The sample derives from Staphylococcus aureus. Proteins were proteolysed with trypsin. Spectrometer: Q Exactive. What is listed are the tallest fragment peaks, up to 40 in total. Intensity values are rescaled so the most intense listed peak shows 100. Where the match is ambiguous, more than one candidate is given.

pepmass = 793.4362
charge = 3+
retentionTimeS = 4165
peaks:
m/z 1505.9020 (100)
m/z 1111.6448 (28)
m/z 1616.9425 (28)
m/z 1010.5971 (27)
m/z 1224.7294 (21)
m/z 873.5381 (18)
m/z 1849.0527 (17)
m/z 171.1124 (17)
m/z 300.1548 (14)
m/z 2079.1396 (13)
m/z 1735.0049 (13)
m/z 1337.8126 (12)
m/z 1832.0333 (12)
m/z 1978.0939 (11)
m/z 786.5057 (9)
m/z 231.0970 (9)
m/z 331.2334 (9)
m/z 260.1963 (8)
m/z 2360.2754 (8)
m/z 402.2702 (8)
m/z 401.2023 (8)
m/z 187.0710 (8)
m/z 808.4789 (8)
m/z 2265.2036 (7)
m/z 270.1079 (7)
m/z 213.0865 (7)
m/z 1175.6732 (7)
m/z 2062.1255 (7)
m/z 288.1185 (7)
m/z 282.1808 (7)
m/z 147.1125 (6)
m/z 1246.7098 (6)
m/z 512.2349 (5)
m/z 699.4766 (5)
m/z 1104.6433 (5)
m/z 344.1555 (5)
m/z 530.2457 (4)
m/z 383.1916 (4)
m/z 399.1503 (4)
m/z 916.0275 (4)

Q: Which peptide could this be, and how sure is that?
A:
1. LGETENTQPALLTHSSALLAALK, 99%

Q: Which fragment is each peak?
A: 1505.9020: y15, 1111.6448: y11, 1616.9425: y16-NH3, 1010.5971: y10, 1224.7294: y12, 873.5381: y9, 1849.0527: y18, 171.1124: b2, 300.1548: b3, 2079.1396: y20, 1735.0049: y17, 1337.8126: y13, 1832.0333: y18-NH3, 1978.0939: y19, 786.5057: y8, 231.0970: internal-ET, 331.2334: y3, 260.1963: y2, 402.2702: y4, 401.2023: b4, 187.0710: internal-GE, 808.4789: y16-H2O^2, 2265.2036: y22, 270.1079: internal-GET-H2O, 213.0865: internal-ET-H2O, 2062.1255: y20-NH3, 288.1185: internal-GET, 282.1808: internal-PAL, 147.1125: y1, 512.2349: b5-H2O, 699.4766: y7, 344.1555: internal-NTQ, 530.2457: b5, 383.1916: b4-H2O, 916.0275: y18-H2O^2

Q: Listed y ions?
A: y1, y2, y3, y4, y7, y8, y9, y10, y11, y12, y13, y15, y17, y18, y19, y20 and y22.

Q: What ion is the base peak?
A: The ion at m/z 1505.9020 is y15, corresponding to the last 15 residues (PALLTHSSALLAALK), charge 1+.

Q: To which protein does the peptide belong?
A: Malonyl CoA-acyl carrier protein transacylase (fabD, Q93QD4), residues 56 to 78 (other genes whose proteins hold it: 2).

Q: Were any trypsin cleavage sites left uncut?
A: Count: 0.